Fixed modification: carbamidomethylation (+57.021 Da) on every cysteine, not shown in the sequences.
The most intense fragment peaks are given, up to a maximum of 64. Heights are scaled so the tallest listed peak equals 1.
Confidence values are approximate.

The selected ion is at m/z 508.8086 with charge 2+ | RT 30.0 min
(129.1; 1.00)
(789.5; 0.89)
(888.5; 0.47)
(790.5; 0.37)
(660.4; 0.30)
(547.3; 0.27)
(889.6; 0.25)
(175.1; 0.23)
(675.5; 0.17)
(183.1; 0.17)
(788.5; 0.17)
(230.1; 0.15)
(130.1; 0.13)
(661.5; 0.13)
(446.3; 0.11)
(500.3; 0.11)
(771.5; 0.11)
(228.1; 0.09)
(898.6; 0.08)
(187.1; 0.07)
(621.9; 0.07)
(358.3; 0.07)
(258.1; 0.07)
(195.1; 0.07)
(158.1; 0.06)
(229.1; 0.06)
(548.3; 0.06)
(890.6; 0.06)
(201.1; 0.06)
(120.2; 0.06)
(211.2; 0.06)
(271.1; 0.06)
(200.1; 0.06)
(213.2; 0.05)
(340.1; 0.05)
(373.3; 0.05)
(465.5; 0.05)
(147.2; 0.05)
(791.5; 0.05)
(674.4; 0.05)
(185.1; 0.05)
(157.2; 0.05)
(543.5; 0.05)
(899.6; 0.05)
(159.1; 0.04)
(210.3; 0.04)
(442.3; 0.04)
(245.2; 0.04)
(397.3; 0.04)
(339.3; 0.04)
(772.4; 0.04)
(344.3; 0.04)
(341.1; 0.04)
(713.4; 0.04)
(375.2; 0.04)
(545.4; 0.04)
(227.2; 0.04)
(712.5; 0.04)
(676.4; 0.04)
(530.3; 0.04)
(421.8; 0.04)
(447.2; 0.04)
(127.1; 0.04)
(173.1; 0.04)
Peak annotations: y1-H2O = 157.2, y1-NH3 = 158.1, y1 = 175.1, a2 = 200.1, b2-NH3 = 211.2, b2 = 228.1, y2-NH3 = 271.1, b3-H2O = 339.3, b3-NH3 = 340.1, y3-NH3 = 358.3, y3 = 375.2, a4 = 442.3, y4 = 446.3, y4 M+1 = 447.2, y5-NH3 = 530.3, y5 = 547.3, y5 M+1 = 548.3, y6 = 660.4, y6 M+1 = 661.5, b7-NH3 = 712.5, y7-H2O = 771.5, y7 = 789.5, y7 M+1 = 790.5, y8 = 888.5, y8 M+1 = 889.6
Best hit: KVELTASLR (99%)
Calculated mass: 1015.6026 Da; Cleavages seen: 7 of 8; Species: Mycolicibacterium smegmatis; Neutral mass: 1015.603 Da

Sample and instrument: This sample is of Mycolicibacterium smegmatis origin. Experimental condition: material: whole cells; medium: Middlebrook 7H9; time: mid-exponential phase (OD600 0.8); genotype: nagA deletion mutant. Protein digestion was performed with trypsin. The instrument used was Orbitrap Fusion. MS2 resolution: low (0.5 m/z tolerance).